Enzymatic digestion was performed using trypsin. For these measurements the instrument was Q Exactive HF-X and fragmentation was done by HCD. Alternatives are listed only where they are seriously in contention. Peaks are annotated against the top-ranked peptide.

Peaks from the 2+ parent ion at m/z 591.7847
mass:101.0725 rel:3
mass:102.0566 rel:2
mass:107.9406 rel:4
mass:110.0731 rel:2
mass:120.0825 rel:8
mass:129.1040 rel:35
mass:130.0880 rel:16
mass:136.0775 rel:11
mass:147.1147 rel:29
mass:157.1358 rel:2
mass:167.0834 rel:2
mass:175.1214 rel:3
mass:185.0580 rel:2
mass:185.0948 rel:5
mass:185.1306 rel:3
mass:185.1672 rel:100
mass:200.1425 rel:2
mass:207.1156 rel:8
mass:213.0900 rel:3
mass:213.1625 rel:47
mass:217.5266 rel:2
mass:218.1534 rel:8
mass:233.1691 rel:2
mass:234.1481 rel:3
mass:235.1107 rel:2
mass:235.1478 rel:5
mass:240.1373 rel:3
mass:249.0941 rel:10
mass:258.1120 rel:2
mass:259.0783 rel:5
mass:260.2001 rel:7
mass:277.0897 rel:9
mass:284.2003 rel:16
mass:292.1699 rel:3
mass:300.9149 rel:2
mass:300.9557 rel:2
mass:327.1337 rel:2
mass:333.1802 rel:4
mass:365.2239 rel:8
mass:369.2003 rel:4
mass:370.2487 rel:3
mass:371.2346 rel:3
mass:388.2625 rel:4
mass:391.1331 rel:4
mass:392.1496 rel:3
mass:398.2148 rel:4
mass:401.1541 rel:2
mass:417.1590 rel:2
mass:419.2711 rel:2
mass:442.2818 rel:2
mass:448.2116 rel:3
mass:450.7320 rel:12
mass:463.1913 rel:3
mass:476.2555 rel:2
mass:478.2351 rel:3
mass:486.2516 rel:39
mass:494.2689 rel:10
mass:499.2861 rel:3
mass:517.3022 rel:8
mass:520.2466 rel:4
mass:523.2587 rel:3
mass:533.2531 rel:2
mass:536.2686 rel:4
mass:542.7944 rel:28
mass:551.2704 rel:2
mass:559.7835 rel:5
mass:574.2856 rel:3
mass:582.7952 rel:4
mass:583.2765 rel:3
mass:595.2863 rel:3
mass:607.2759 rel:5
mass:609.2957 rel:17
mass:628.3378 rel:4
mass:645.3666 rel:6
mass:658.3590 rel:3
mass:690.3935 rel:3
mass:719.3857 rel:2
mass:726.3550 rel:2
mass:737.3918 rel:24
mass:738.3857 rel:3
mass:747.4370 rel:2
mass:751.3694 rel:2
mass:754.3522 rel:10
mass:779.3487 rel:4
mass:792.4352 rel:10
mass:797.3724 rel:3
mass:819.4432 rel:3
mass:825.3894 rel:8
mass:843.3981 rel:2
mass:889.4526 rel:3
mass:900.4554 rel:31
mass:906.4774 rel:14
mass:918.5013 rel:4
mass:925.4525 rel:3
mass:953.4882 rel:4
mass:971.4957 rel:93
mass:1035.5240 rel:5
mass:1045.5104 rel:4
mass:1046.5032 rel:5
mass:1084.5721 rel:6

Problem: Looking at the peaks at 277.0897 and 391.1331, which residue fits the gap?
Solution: The spacing comes out at 114.0434. That corresponds to asparagine (N), residue mass 114.0429.

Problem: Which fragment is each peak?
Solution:
147.1147,y1 +K
260.2001,y2 +L
388.2625,y3 +Q
517.3022,y4 +E
645.3666,y5 +Q
792.4352,y6 +F
906.4774,y7 +N
1035.5240,y8 +E
277.0897,b2 +M(+15.99)E
391.1331,b3 +N
129.1040,y1-H2O
130.0880,y1-NH3
370.2487,y3-H2O
371.2346,y3-NH3
628.3378,y5-NH3
889.4526,y7-NH3
213.0900,b2-CH4SO
259.0783,b2-H2O
327.1337,b3-CH4SO
249.0941,a2
559.7835,prec-CH4SO 2+
583.2765,prec-NH3 2+
101.0725,Q immonium
102.0566,E immonium
120.0825,F immonium

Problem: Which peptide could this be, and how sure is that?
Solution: M(+15.99)ENFQEQLK (99%)
Likely interfering peptide: VIAYKDEFAK [z=2] - b2 213.1625, y2 218.1534, b3 284.2003, y3 365.2239, y4 494.2689, y5 609.2957, b6 690.3935, y6 737.3918, y7 900.4554, y8 971.4957